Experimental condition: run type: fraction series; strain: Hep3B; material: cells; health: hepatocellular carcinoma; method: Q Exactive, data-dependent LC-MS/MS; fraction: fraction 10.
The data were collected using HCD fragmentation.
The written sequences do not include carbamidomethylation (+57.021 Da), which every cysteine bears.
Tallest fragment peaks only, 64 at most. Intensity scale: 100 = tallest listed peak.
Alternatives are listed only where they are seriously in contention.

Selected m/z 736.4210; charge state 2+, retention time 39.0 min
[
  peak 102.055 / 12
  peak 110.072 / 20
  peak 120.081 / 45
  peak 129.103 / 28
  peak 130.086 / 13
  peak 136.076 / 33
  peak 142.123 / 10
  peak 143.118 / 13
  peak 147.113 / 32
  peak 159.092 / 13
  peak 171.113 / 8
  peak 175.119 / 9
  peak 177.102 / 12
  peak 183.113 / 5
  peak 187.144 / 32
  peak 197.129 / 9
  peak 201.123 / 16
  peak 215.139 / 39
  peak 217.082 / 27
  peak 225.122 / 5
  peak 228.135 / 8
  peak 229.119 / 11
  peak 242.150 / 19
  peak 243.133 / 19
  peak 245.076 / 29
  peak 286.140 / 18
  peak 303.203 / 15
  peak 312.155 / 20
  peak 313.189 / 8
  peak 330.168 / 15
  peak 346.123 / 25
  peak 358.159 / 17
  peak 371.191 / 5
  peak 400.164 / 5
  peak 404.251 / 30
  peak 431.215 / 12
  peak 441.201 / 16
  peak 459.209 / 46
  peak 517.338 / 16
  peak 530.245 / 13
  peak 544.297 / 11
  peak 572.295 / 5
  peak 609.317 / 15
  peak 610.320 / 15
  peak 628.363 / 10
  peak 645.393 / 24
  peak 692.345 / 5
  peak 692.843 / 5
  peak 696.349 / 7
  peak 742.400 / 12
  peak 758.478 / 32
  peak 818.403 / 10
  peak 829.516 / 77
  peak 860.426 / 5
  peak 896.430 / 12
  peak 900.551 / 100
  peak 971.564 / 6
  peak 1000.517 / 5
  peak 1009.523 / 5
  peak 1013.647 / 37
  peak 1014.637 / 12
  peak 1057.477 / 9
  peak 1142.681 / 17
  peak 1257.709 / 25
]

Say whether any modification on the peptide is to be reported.
The answer is no.

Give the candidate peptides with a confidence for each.
LTDELAALQITGVK (prob. 0.99)

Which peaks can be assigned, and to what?
y9 900.551
y8 829.516
b4 459.209
b2 215.139
a2 187.144
y1 147.113
y7 758.478
y4 404.251
internal DE 245.076
y1-H2O 129.103
internal TD 217.082
internal TDE 346.123
y12 1257.709
y6 645.393
b3-H2O 312.155
internal EL 243.133
internal LQ 242.150
internal DEL 358.159
y11 1142.681
y5 517.338
b4-H2O 441.201
y3 303.203
b3 330.168
y1-NH3 130.086
a4 431.215
immonium E 102.055
a5 544.297
y6-NH3 628.363
b2-H2O 197.129
internal ALQ 313.189
internal EL-H2O 225.122
b5 572.295

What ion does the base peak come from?
m/z: 900.551 | Ion: y9 | Description: the last 9 residues (AALQITGVK), charge 1+

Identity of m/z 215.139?
Peak at m/z 215.139, assigned b2: the first 2 residues (LT), charge 1+.

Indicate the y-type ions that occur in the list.
y1, y3, y4, y5, y6, y7, y8, y9, y11 and y12.

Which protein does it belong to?
Estradiol 17-beta-dehydrogenase 11 (HSD17B11, Q8NBQ5), residues 199 to 212.